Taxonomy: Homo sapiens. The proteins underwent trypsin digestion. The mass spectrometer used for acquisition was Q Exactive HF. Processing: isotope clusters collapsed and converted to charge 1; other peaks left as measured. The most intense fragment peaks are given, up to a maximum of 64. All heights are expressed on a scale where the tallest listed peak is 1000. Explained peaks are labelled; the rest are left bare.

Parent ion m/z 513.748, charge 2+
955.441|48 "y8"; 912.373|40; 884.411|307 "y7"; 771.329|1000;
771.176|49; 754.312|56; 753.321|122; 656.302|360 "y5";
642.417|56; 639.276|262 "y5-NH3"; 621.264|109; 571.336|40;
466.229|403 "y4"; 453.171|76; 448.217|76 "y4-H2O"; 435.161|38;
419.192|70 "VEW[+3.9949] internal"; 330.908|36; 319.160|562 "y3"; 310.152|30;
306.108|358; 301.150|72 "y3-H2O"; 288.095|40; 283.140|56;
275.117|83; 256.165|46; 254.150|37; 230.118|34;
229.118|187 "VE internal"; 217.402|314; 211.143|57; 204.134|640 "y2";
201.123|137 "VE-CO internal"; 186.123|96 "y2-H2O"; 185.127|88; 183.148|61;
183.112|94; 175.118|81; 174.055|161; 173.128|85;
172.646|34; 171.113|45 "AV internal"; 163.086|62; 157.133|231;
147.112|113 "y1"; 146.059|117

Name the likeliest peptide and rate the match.
AAVEW[+3.9949]FDGK - very likely, 90%

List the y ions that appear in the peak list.
y1, y2, y3, y4, y5, y7 and y8.